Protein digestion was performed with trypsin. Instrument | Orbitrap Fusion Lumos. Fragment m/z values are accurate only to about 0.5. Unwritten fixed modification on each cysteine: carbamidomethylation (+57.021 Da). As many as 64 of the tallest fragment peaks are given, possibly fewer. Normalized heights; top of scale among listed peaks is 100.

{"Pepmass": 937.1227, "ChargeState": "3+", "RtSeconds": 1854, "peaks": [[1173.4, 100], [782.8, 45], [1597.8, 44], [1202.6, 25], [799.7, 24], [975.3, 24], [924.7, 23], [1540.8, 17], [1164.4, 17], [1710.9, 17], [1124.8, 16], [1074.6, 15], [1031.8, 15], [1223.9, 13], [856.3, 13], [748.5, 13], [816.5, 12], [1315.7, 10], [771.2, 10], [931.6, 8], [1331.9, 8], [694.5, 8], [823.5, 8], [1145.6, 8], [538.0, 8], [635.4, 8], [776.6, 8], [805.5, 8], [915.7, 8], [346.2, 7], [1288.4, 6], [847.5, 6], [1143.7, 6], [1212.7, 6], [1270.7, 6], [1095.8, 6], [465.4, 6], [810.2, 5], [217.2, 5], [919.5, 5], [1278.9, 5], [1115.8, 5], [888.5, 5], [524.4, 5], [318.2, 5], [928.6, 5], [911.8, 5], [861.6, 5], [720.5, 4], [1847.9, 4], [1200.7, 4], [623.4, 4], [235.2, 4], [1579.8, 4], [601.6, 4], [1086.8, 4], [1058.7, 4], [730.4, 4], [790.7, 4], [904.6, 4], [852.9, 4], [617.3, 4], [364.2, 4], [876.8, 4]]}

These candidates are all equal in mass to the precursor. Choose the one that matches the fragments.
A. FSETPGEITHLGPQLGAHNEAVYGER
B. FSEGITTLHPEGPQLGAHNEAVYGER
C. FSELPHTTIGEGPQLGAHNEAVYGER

A, peptide FSETPGEITHLGPQLGAHNEAVYGER.

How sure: 99%
What each peak is: [(524.4, "y4+"), (623.4, "y5+"), (694.5, "y6+"), (823.5, "y7+"), (1074.6, "y9+"), (538.0, "y9++"), (1145.6, "y10+"), (1202.6, "y11+"), (1315.7, "y12+"), (1540.8, "y14+"), (771.2, "y14++"), (1597.8, "y15+"), (799.7, "y15++"), (1710.9, "y16+"), (856.3, "y16++"), (1847.9, "y17+"), (924.7, "y17++"), (975.3, "y18++"), (1031.8, "y19++"), (1124.8, "y21++"), (1173.4, "y22++"), (782.8, "y22+++"), (1223.9, "y23++"), (816.5, "y23+++"), (1288.4, "y24++"), (1331.9, "y25++"), (235.2, "b2+"), (364.2, "b3+"), (465.4, "b4+"), (861.6, "b8+"), (1212.7, "b11+"), (635.4, "b12++"), (1058.7, "b20++"), (1143.7, "b22++"), (805.5, "y7-H2O+"), (919.5, "y8-H2O+"), (1579.8, "y15-H2O+"), (915.7, "y17-H2O++"), (1115.8, "y21-H2O++"), (217.2, "b2-H2O+"), (346.2, "b3-H2O+"), (931.6, "parent-H2O+++")]